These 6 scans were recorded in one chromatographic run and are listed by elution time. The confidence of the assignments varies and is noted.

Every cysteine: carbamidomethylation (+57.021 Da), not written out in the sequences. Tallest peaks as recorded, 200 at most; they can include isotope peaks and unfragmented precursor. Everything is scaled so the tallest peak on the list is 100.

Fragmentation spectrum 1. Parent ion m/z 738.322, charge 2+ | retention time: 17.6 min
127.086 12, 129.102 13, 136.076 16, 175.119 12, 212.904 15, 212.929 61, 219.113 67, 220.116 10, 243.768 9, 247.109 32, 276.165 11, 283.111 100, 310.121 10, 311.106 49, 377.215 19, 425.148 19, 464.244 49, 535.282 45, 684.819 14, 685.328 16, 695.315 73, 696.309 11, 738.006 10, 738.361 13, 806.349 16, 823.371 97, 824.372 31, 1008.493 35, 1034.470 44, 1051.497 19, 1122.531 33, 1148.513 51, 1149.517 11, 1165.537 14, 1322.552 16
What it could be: no reliable match

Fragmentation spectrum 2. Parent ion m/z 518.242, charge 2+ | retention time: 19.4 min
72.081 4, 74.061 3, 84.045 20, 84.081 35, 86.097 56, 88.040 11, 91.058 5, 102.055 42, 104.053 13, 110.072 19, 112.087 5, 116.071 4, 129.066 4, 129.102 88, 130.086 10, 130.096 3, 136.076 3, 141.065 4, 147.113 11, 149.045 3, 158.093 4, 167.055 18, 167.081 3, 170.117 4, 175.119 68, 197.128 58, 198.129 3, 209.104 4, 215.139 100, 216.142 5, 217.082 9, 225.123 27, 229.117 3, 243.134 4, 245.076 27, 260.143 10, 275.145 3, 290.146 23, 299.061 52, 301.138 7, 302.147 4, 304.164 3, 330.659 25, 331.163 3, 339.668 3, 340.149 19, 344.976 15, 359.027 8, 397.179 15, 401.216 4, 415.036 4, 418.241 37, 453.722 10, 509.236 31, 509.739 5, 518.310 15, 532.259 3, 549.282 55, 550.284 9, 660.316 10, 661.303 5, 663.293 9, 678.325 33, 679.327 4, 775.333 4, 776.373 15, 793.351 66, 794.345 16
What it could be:
  ELDEMKDR (prob. 0.98)
Matched intensity: 67% | Residues whose order the peaks leave open: none
Peak identities:
175.119: y1
290.146: y2
418.241: y3
549.282: y4
275.145: y4(2+)
678.325: y5
339.668: y5(2+)
793.351: y6
397.179: y6(2+)
453.722: y7(2+)
243.134: b2
158.093: y1-NH3
401.216: y3-NH3
532.259: y4-NH3
660.316: y5-H2O
661.303: y5-NH3
330.659: y5-H2O(2+)
225.123: b2-H2O
340.149: b3-H2O
102.055: a1
215.139: a2
509.236: precursor-H2O(2+)
217.082: internal DE-CO
229.117: internal LD
245.076: internal DE
260.143: internal MK
84.045: imm. E-H2O
84.081: imm. K-NH3
86.097: imm. L/I
88.040: imm. D
104.053: imm. M
112.087: imm. R-NH3
216.142: a2 iso1
331.163: y5-H2O(2+) iso1
509.739: precursor-H2O(2+) iso1
550.284: y4 iso1
679.327: y5 iso1

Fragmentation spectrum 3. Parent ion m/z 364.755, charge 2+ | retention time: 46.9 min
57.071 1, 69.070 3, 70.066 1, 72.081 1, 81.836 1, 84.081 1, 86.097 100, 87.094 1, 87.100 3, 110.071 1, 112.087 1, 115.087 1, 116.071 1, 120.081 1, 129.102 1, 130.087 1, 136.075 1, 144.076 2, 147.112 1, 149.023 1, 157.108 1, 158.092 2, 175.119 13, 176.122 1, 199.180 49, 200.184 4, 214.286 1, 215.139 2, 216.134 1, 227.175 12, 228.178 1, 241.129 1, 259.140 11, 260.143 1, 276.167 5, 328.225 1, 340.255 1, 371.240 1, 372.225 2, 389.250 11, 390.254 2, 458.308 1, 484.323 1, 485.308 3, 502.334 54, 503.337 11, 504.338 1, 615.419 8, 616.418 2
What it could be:
  LLIKGGK (prob. 0.65)
Peak identities:
147.112: y1
389.250: y4
502.334: y5
615.419: y6
227.175: b2
340.255: b3
129.102: y1-H2O
130.087: y1-NH3
371.240: y4-H2O
372.225: y4-NH3
485.308: y5-NH3
199.180: a2
84.081: imm. K-NH3
86.097: imm. L/I
87.100: imm. L/I iso1
200.184: a2 iso1
228.178: b2 iso1
390.254: y4 iso1
503.337: y5 iso1
504.338: y5 iso2
616.418: y6 iso1

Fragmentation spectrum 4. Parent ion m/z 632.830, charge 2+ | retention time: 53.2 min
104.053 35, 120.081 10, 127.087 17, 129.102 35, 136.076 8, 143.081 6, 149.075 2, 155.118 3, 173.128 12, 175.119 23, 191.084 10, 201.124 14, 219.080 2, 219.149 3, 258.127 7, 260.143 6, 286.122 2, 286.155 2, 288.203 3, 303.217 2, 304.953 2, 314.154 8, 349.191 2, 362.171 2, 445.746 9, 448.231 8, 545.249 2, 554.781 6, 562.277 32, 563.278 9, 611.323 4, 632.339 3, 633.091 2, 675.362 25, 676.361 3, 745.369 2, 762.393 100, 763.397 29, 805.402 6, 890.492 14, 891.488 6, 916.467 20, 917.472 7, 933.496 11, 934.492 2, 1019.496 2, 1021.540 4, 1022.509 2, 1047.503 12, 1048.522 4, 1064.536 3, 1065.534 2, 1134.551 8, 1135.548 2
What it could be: unassigned

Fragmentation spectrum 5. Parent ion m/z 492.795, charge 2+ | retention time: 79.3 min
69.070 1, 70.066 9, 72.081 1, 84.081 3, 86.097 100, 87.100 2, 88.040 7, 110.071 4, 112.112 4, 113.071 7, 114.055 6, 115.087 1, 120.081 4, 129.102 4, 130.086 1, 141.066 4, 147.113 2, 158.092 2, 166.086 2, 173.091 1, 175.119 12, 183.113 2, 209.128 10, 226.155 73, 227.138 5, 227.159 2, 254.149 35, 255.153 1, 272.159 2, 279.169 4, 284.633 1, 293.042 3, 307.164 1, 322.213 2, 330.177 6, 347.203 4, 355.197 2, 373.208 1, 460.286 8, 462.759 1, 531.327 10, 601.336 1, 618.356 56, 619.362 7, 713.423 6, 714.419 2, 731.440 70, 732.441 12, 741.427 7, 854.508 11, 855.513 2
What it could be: unknown

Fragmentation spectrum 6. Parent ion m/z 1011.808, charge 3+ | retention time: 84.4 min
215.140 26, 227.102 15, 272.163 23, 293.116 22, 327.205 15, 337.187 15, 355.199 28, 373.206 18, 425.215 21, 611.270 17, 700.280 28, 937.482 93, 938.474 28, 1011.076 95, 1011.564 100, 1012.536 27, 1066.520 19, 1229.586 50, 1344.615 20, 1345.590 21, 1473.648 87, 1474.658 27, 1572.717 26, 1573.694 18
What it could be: unknown

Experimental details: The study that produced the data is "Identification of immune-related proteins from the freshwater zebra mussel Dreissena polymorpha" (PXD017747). The sample material stems from Dreissena polymorpha. Digestion: trypsin. Instrument for these spectra: Q Exactive HF.